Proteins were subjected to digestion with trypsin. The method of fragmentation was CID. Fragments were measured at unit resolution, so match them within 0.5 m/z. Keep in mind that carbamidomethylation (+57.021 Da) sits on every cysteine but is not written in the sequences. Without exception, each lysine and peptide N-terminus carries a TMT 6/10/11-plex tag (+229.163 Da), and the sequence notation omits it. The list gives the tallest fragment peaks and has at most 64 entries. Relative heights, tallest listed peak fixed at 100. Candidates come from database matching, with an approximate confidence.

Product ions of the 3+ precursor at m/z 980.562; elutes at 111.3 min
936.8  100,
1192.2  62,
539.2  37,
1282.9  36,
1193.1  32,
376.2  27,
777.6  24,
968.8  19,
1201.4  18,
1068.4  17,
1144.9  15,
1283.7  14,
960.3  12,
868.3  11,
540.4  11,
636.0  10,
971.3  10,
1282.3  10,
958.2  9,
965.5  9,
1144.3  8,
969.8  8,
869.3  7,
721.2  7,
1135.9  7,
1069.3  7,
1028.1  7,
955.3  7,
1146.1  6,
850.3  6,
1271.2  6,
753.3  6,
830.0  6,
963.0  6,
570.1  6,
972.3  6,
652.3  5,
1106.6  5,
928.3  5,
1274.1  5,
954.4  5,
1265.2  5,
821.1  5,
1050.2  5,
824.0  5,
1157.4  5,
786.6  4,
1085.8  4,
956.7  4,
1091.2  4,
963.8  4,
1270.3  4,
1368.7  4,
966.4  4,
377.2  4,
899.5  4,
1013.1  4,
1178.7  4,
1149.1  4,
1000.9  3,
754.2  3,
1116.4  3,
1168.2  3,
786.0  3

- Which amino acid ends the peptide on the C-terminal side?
  Lysine, i.e. K.

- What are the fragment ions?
  y1	376.2
y2	539.2
y2 isotope	540.4
b10(2+)	636.0
y3	652.3
y4	753.3
y4 isotope	754.2
b14(2+)	830.0
y5-18	850.3
y5	868.3
y5 isotope	869.3
b16(2+)	936.8
b7-17	954.4
b7 or b17-18(2+)	971.3
y7	1068.4
y7 isotope	1069.3
y18(2+)	1091.2
b20(2+)	1144.9
b21-18(2+)	1192.2
b21(2+)	1201.4
b22(2+)	1282.9
y10	1368.7

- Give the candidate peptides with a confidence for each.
  TQAQTIVSVLSTLSNVSLDTIYK
Confidence: 0.99

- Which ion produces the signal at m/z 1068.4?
  mz=1068.4; ion=y7; description=the last 7 residues (SLDTIYK), charge 1+